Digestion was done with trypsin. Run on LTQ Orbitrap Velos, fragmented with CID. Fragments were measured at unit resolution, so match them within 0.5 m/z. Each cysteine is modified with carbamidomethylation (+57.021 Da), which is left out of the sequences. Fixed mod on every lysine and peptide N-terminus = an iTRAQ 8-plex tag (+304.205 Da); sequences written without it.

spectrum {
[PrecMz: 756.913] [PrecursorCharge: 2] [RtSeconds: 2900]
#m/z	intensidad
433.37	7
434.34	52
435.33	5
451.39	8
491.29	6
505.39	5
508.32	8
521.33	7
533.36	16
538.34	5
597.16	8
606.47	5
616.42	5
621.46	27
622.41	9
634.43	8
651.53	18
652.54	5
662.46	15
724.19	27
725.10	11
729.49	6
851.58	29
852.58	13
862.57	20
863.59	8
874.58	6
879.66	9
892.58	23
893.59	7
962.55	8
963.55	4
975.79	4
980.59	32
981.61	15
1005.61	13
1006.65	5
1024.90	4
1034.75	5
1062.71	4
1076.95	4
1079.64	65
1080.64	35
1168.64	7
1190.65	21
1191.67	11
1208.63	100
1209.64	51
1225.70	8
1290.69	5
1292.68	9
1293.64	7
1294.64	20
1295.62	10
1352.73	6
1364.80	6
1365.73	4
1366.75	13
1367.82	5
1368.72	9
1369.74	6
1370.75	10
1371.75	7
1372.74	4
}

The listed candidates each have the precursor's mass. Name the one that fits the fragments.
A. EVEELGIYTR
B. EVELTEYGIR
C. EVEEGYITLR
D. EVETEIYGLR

It's D: EVETEIYGLR. Matched b and y ions: 6 for A, 10 for B, 7 for C and 12 for D.

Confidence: 99%
Ion assignments: 508.32 = y4 | 621.46 = y5 | 851.58 = y7 | 980.59 = y8 | 1079.64 = y9 | 434.34 = b1 | 533.36 = b2 | 662.46 = b3 | 892.58 = b5 | 1005.61 = b6 | 1168.64 = b7 | 1225.70 = b8 | 491.29 = y4-NH3 | 962.55 = y8-H2O | 1062.71 = y9-NH3 | 874.58 = b5-H2O | 505.39 = a2 | 634.43 = a3 | 435.33 = b1 13C | 622.41 = y5 13C | 852.58 = y7 13C | 893.59 = b5 13C | 981.61 = y8 13C | 1006.65 = b6 13C | 1080.64 = y9 13C